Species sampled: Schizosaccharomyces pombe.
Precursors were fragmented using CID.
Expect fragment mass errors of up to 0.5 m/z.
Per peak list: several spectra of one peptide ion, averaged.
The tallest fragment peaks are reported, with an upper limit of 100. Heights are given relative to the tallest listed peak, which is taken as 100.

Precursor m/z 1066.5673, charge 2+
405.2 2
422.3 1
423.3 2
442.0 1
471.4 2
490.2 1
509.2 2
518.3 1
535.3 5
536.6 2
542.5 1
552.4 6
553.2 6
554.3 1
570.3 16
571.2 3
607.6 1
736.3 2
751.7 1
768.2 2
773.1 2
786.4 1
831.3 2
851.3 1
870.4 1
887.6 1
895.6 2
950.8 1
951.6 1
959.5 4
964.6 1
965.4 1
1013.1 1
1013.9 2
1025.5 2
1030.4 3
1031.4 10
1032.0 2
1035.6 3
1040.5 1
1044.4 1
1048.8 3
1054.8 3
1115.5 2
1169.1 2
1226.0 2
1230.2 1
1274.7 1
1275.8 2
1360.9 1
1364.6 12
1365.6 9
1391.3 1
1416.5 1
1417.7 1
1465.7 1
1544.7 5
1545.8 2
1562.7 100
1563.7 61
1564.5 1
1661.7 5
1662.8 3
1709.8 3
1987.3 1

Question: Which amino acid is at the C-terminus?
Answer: Lysine, written K.

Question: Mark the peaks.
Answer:
1364.6: y12
1562.7: y14 +PT
1661.7: y15 +V
895.6: y16(2+) +Q
959.5: y17(2+) +Q
471.4: b4
570.3: b5 +V
768.2: b7 +PT
1709.8: b16
1544.7: y14-H2O
552.4: b5-H2O
553.2: b5-NH3
554.3: b5-NH3 isotope
571.2: b5 isotope
1365.6: y12 isotope
1545.8: y14-H2O isotope
1563.7: y14 isotope
1662.8: y15 isotope

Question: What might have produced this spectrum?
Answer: TIQQVPTPGFVIDEAIFEK
Reliability: high

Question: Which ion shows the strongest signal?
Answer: mz=1562.7; ion=y14; description=the last 14 residues (PTPGFVIDEAIFEK), charge 1+

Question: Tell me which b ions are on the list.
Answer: b4, b5, b7 and b16.

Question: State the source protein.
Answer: D-serine dehydratase (SPAC1039.06, Q9US35), residues 29 to 47.